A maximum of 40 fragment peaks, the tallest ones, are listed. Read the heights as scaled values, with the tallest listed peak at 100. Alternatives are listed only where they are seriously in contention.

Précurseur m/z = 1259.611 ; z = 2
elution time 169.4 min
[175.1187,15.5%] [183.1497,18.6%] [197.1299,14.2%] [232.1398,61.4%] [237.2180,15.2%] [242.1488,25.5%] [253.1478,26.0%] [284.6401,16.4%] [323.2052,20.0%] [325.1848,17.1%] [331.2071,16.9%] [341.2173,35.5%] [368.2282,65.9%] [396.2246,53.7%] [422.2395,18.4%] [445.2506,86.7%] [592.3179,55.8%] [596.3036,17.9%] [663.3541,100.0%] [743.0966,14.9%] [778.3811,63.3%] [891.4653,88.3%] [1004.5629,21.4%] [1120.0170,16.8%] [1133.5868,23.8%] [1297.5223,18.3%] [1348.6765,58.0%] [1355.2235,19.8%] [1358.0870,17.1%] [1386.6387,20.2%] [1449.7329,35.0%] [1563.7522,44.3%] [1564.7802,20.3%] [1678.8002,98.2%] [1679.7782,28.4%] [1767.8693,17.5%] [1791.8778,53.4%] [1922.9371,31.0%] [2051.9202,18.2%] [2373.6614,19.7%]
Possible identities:
- AGGPIAEMLDNTSQEILDAFNVGR [99%]
Elemental formula: C107H172N30O38S
Monoisotopic mass: 2517.2170 Da
Matched intensity: 72%
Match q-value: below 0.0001
Order not fixed by the main ion series: A1-I5, A6-E7, S13-Q14
What each peak is: 175.1187: y(1) +R, 232.1398: y(2) +G, 331.2071: y(3) +V, 445.2506: y(4) +N, 592.3179: y(5) +F, 663.3541: y(6) +A, 778.3811: y(7) +D, 891.4653: y(8) +L, 1004.5629: y(9) +I, 1133.5868: y(10) +E, 1348.6765: y(12) +SQ, 1449.7329: y(13) +T, 1563.7522: y(14) +N, 1678.8002: y(15) +D, 1791.8778: y(16) +L, 1922.9371: y(17) +M, 396.2246: b(5), 596.3036: b(7) +AE, 368.2282: a(5), 325.1848: internal GGPI

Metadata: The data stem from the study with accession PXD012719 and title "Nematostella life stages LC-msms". Sample source (organism): Nematostella vectensis. enzyme=trypsin. Fragmentation by HCD; spectra measured on Q Exactive.